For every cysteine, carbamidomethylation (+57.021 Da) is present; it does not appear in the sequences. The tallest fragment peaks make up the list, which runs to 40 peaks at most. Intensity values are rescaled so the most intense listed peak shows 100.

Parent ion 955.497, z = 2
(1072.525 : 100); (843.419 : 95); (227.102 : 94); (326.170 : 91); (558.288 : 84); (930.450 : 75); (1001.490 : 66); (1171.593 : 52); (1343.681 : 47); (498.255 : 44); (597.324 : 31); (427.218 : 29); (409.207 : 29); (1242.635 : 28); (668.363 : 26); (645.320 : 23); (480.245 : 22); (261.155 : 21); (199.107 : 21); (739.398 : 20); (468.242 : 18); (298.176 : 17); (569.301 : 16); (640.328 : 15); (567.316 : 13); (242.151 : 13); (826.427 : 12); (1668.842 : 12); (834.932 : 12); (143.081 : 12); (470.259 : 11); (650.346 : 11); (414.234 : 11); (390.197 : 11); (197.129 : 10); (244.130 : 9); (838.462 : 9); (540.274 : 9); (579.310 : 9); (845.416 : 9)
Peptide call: AAVPEVTAVAASPTSPAEGGK
Estimated probability: 99%
Not ruled out: none close
Elemental formula: C82H136N22O30; Matched intensity: 88%; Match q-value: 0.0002; Taxon: Chlorella vulgaris; Neutral mass: 1908.979 Da
Marked peaks:
  261.155 y3 +GGK
  390.197 y4 +E
  558.288 y6 +PA
  645.320 y7 +S
  843.419 y9 +PT
  930.450 y10 +S
  1001.490 y11 +A
  1072.525 y12 +A
  1171.593 y13 +V
  1242.635 y14 +A
  1343.681 y15 +T
  1668.842 y18 +PEV
  834.932 y18++
  143.081 b2 +AA
  242.151 b3 +V
  468.242 b5 +PE
  567.316 b6 +V
  668.363 b7 +T
  739.398 b8 +A
  838.462 b9 +V
  244.130 y3-NH3
  540.274 y6-H2O
  650.346 b7-H2O
  197.129 VP internal
  199.107 PT internal
  227.102 PE internal
  326.170 VPE internal
  427.218 PEVT internal
  498.255 PEVTA internal
  597.324 PEVTAV internal

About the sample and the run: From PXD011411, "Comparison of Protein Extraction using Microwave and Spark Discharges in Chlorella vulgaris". The biological source of the sample is Chlorella vulgaris. Conditions of this sample: material: whole cells; treatment: spark discharge; extract: pellet; time: directly processed. Digestion of the proteins employed trypsin. Instrument: Q Exactive, HCD.